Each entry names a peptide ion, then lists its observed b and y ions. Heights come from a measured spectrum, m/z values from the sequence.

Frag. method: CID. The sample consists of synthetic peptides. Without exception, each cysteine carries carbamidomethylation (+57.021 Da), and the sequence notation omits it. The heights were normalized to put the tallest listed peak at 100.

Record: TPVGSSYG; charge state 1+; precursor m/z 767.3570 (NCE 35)
239.103 : 13 [y2]; 298.176 : 50 [b3]; 326.135 : 4 [y3]
355.198 : 33 [b4]; 442.230 : 46 [b5]; 470.188 : 17 [y5]
529.262 : 59 [b6]; 569.257 : 46 [y6]; 666.309 : 46 [y7]
692.325 : 100 [b7]

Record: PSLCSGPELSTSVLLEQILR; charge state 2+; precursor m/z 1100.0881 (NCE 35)
401.287 : 4 [y3]; 458.207 : 6 [b4]; 529.346 : 15 [y4]
545.239 : 4 [b5]; 602.260 : 4 [b6]; 629.872 : 1 [y11^2+]
658.388 : 28 [y5]; 686.414 : 2 [y12^2+]; 750.935 : 3 [y13^2+]
771.472 : 32 [y6]; 799.462 : 3 [y14^2+]; 828.356 : 12 [b8]
871.488 : 2 [y16^2+]; 884.556 : 47 [y7]; 941.440 : 30 [b9]
951.504 : 8 [y17^2+]; 983.625 : 18 [y8]; 1008.046 : 14 [y18^2+]
1028.472 : 17 [b10]; 1051.562 : 5 [y19^2+]; 1070.657 : 26 [y9]
1129.519 : 3 [b11]; 1171.704 : 41 [y10]; 1216.551 : 3 [b12]
1258.737 : 100 [y11]; 1315.620 : 8 [b13]; 1371.821 : 31 [y12]
1428.704 : 15 [b14]; 1500.863 : 3 [y13]; 1541.788 : 11 [b15]
1597.916 : 41 [y14]; 1654.937 : 40 [y15]; 1670.831 : 8 [b16]
1741.969 : 33 [y16]; 1902.000 : 9 [y17]; 1911.973 : 6 [b18]

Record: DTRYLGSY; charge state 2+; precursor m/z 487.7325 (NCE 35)
182.081 : 76 [y1]; 217.082 : 5 [b2]; 269.113 : 29 [y2]
326.135 : 43 [y3]; 373.183 : 12 [b3]; 379.695 : 3 [y6^2+]
397.196 : 17 [b7^2+]; 430.219 : 4 [y7^2+]; 439.219 : 11 [y4]
536.246 : 16 [b4]; 602.282 : 10 [y5]; 649.330 : 100 [b5]
706.352 : 38 [b6]; 758.383 : 15 [y6]; 793.384 : 100 [b7]

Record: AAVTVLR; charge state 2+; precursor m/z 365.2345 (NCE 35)
143.081 : 30 [b2]; 175.119 : 7 [y1]; 242.150 : 34 [b3]
288.203 : 21 [y2]; 294.197 : 68 [y5^2+]; 329.716 : 4 [y6^2+]
343.198 : 21 [b4]; 387.271 : 26 [y3]; 442.266 : 14 [b5]
488.319 : 100 [y4]; 555.350 : 4 [b6]; 587.388 : 91 [y5]
658.425 : 2 [y6]

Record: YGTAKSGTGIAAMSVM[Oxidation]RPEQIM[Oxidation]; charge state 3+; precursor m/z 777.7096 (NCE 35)
279.137 : 4 [y2]; 407.196 : 2 [y3]; 468.717 : 2 [y7^2+]
504.261 : 1 [b11^2+]; 521.272 : 1 [b5]; 539.780 : 4 [b12^2+]
561.768 : 3 [y9^2+]; 605.300 : 3 [b13^2+]; 627.288 : 3 [y10^2+]
633.291 : 20 [y5]; 648.816 : 5 [b14^2+]; 662.807 : 3 [y11^2+]
698.325 : 6 [y12^2+]; 754.867 : 3 [y13^2+]; 766.373 : 1 [b8]
789.392 : 12 [y6]; 849.919 : 55 [b17^2+]; 898.445 : 2 [b18^2+]
936.479 : 19 [b10]; 962.966 : 14 [b19^2+]; 1007.516 : 2 [b11]
1026.996 : 57 [b20^2+]; 1035.496 : 11 [y8]; 1078.553 : 3 [b12]
1083.538 : 100 [b21^2+]; 1084.529 : 24 [y21^2+]; 1122.528 : 6 [y9]
1209.593 : 2 [b13]; 1253.569 : 2 [y10]

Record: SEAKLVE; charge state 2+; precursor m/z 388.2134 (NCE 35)
148.060 : 23 [y1]; 217.082 : 45 [b2]; 247.129 : 4 [y2]
288.119 : 4 [b3]; 314.687 : 5 [b6^2+]; 360.213 : 2 [y3]
416.214 : 2 [b4]; 488.308 : 7 [y4]; 529.298 : 3 [b5]
559.345 : 100 [y5]; 628.366 : 47 [b6]; 688.388 : 1 [y6]